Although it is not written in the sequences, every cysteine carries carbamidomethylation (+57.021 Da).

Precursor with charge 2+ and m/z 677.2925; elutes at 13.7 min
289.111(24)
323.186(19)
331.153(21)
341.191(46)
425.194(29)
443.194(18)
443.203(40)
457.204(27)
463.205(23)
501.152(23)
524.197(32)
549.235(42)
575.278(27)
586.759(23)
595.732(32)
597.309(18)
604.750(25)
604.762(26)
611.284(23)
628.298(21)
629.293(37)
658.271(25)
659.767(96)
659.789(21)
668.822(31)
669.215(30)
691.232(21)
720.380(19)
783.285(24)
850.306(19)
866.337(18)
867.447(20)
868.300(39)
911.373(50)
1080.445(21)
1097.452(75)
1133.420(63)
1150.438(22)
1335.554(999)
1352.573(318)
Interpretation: QQWY(ph)AQQHGK
Match probability: 0.99
Modified residues: phosphorylation on Y4
Chemical formula: C57H81N18O19P
Calculated monoisotopic mass: 1352.5663 Da
Precursor error: +3.1 ppm
Share of listed intensity explained: 22%
Organism: Homo sapiens
Precursor neutral mass: 1352.570 Da
Identified fragments: 341.19 (y3), 597.31 (y5), 911.37 (y7), 1097.45 (y8), 549.24 (y8^2), 443.20 (b3), 1150.44 (b8), 604.75 (y9-17^2), 425.19 (b3-18), 669.22 (b4-17), 868.30 (b6-17), 1133.42 (b8-17), 595.73 (b9-17^2), 628.30 (precursor-98^2), 501.15 (int(WY(ph)A))

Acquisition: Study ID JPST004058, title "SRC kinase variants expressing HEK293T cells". Source species: Homo sapiens. Recorded for this sample: strain: HEK293T; material: cell lysate; extract: TiO2 phosphopeptide enrichment. The enzyme used for digestion was trypsin.